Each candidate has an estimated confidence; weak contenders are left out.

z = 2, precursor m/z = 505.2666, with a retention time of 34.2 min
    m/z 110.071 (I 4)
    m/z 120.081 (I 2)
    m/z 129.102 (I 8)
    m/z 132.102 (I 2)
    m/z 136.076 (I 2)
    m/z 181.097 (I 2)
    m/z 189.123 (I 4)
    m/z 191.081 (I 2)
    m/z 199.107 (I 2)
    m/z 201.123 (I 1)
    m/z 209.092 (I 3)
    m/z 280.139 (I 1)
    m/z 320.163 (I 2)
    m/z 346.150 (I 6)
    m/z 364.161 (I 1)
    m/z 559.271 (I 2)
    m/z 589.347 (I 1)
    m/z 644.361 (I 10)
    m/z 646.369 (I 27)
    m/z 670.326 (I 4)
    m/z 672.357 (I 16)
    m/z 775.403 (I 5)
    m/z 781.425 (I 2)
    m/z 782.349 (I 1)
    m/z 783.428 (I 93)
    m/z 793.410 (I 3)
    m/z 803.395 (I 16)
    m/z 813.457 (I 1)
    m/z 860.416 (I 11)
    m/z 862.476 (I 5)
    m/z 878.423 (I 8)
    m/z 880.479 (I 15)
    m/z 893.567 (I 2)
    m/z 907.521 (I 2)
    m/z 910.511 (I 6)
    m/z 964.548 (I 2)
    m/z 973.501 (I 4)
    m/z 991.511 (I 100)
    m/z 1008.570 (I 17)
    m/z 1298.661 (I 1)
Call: EPHGRIMGL (prob. 0.99)
Elemental formula: C43H72N14O12S | Monoisotopic mass: 1008.5175 Da | Mass error: +1.2 ppm | Intensity explained: 54% | Bonds covered: 7 of 8 | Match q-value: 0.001 | From protein: Serine hydroxymethyltransferase, cytosolic (SHMT1, P34896) | Protein positions: 133-141 | Precursor neutral mass: 1008.519 Da | Residues the ladder does not order: R5-I6
Labelled peaks:
    m/z 110.071 (I 4) <immonium H>
    m/z 120.081 (I 2) <none>
    m/z 129.102 (I 8) <none>
    m/z 132.102 (I 2) <y1>
    m/z 136.076 (I 2) <none>
    m/z 181.097 (I 2) <none>
    m/z 189.123 (I 4) <y2>
    m/z 191.081 (I 2) <none>
    m/z 199.107 (I 2) <a2>
    m/z 201.123 (I 1) <none>
    m/z 209.092 (I 3) <b2-H2O>
    m/z 280.139 (I 1) <b5-H2O²⁺>
    m/z 320.163 (I 2) <y3>
    m/z 346.150 (I 6) <b3-H2O>
    m/z 364.161 (I 1) <b3>
    m/z 559.271 (I 2) <b5-H2O>
    m/z 589.347 (I 1) <y5>
    m/z 644.361 (I 10) <none>
    m/z 646.369 (I 27) <y6>
    m/z 670.326 (I 4) <none>
    m/z 672.357 (I 16) <b6-H2O>
    m/z 775.403 (I 5) <none>
    m/z 781.425 (I 2) <none>
    m/z 782.349 (I 1) <none>
    m/z 783.428 (I 93) <y7>
    m/z 793.410 (I 3) <none>
    m/z 803.395 (I 16) <b7-H2O>
    m/z 813.457 (I 1) <none>
    m/z 860.416 (I 11) <b8-H2O>
    m/z 862.476 (I 5) <none>
    m/z 878.423 (I 8) <b8>
    m/z 880.479 (I 15) <y8>
    m/z 893.567 (I 2) <none>
    m/z 907.521 (I 2) <none>
    m/z 910.511 (I 6) <none>
    m/z 964.548 (I 2) <none>
    m/z 973.501 (I 4) <none>
    m/z 991.511 (I 100) <none>
    m/z 1008.570 (I 17) <none>
    m/z 1298.661 (I 1) <none>

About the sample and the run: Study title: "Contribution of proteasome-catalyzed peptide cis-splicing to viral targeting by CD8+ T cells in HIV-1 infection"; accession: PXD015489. Biological source: Homo sapiens. Sample details: strain: C8166; material: T cell line cells; treatment: uninfected; extract: HLA class I-bound peptides (W6/32 immunoprecipitation). There was no protease digestion in this experiment. Measured on Orbitrap Fusion Lumos.